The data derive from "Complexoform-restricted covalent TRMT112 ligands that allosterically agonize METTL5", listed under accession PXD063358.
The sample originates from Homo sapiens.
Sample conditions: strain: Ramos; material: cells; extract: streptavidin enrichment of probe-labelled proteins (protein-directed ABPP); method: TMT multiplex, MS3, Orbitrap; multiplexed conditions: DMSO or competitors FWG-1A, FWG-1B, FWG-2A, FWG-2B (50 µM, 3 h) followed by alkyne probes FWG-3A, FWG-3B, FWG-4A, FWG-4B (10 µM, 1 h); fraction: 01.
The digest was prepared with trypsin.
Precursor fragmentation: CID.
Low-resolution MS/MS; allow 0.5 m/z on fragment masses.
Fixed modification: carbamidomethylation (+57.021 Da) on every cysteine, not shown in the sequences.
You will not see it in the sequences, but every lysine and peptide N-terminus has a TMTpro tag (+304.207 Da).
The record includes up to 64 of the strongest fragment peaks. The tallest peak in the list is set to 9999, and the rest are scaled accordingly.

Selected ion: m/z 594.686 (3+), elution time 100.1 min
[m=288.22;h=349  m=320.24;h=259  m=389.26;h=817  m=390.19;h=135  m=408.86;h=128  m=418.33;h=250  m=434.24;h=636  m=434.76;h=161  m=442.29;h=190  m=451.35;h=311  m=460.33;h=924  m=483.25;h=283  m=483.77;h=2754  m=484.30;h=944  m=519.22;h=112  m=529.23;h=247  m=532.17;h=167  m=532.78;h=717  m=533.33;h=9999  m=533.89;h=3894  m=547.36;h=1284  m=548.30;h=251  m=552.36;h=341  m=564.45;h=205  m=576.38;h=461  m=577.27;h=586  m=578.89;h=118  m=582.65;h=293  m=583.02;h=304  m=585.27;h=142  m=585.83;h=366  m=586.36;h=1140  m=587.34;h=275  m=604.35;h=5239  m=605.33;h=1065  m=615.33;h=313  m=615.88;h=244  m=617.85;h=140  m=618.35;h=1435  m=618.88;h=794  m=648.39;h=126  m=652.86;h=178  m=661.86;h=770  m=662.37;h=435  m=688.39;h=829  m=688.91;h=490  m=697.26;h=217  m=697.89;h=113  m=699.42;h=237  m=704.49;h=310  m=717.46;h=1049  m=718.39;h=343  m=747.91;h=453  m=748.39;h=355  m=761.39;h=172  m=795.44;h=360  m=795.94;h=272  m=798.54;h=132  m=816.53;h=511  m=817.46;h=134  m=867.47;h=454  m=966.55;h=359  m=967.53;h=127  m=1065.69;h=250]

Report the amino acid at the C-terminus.
Arginine, symbol R.

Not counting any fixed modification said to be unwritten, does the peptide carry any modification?
Negative.

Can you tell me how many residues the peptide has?
Residue count: 14.

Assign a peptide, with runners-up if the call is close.
1) ISQAYVVLGSATLR: 99%

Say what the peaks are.
288.22 [y2], 389.26 [y3], 390.19 [y3 13C], 418.33 [b1], 460.33 [y4], 483.77 [b6++], 533.33 [b7++], 547.36 [y5], 548.30 [y5 13C], 586.36 [y6-H2O], 604.35 [y6], 605.33 [y6 13C], 618.35 [b9++], 688.39 [b11-H2O++], 699.42 [y7-H2O], 704.49 [b4], 717.46 [y7], 718.39 [y7 13C], 747.91 [b12++], 795.44 [b13-H2O++], 816.53 [y8], 817.46 [y8 13C], 867.47 [b5], 966.55 [b6], 967.53 [b6 13C], 1065.69 [b7]

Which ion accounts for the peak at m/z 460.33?
The ion y4 gives the peak at m/z 460.33; it corresponds to the last 4 residues (ATLR), charge 1+.

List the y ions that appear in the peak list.
y2, y3, y4, y5, y6, y7 and y8.

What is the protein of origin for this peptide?
DnaJ homolog subfamily C member 30, mitochondrial (DNAJC30, Q96LL9), residues 94 to 107.

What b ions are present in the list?
b1, b4, b5, b6, b7, b9 and b12.